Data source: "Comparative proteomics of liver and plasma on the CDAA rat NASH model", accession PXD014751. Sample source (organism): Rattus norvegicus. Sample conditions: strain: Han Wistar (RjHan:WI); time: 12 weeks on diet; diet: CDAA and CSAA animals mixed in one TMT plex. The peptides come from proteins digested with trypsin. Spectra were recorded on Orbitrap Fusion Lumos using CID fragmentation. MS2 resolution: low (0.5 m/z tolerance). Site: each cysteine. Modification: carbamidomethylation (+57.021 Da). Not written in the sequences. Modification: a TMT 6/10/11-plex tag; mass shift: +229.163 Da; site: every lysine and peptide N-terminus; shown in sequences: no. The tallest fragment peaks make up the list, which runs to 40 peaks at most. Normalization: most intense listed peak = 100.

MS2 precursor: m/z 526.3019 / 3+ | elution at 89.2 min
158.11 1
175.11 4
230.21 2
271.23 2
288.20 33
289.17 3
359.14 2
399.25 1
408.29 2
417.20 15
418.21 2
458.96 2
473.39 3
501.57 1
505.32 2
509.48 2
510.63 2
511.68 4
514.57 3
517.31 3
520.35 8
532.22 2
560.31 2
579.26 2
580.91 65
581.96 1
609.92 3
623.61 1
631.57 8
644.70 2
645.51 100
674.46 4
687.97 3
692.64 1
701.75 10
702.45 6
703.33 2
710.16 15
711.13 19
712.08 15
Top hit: EVKTEDELR
Estimated confidence: 99%
Formula: C62[13C]8H119N15[15N]2O23
Bonds covered: 8 of 8
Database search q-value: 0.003
Precursor neutral mass: 1575.884 Da
Termini: one end was not made by the enzyme
Order not shown by the fragments: none
Ion assignments:
158.11 1 unknown
175.11 4 y1
230.21 2 unknown
271.23 2 unknown
288.20 33 y2
289.17 3 unknown
359.14 2 b1
399.25 1 unknown
408.29 2 b3^2+
417.20 15 y3
418.21 2 y3 iso1
458.96 2 b4^2+
473.39 3 unknown
501.57 1 unknown
505.32 2 unknown
509.48 2 unknown
510.63 2 unknown
511.68 4 unknown
514.57 3 unknown
517.31 3 unknown
520.35 8 precursor-H2O^3+
532.22 2 y4
560.31 2 y7^2+
579.26 2 unknown
580.91 65 b6^2+
581.96 1 unknown
609.92 3 y8^2+
623.61 1 unknown
631.57 8 unknown
644.70 2 unknown
645.51 100 b7^2+
674.46 4 unknown
687.97 3 unknown
692.64 1 unknown
701.75 10 b8^2+
702.45 6 unknown
703.33 2 unknown
710.16 15 unknown
711.13 19 unknown
712.08 15 unknown